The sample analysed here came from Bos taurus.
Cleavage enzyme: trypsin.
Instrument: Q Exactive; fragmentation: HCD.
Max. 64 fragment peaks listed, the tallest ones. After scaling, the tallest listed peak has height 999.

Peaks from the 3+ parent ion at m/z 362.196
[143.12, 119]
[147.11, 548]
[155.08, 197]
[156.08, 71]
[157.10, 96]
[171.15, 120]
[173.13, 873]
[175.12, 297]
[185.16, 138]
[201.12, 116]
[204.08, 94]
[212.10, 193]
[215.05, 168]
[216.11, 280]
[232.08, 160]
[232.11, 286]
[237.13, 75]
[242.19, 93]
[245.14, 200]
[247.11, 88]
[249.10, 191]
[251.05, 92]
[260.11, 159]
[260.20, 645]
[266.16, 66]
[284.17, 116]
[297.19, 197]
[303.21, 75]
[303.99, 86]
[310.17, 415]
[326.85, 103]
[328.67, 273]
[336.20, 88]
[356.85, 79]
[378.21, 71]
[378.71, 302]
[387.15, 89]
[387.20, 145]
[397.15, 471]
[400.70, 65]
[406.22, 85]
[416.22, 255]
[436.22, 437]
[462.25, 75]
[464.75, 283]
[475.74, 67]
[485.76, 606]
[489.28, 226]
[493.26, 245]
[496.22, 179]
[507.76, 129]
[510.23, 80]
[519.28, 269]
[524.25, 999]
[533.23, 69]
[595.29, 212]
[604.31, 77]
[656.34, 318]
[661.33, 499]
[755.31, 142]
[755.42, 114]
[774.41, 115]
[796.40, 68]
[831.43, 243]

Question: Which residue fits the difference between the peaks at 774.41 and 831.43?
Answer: Gap 57.02: glycine (G), residue mass 57.02.

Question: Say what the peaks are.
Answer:
147.11  y1
303.21  y2
489.28  y4
245.14  y4 2+
604.31  y5
661.33  y6
774.41  y7
831.43  y8
416.22  y8 2+
464.75  y9 2+
310.17  y9 3+
493.26  y10 2+
157.10  b2
212.10  GPG internal

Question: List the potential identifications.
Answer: VGPGLGDGERK - confident, 99%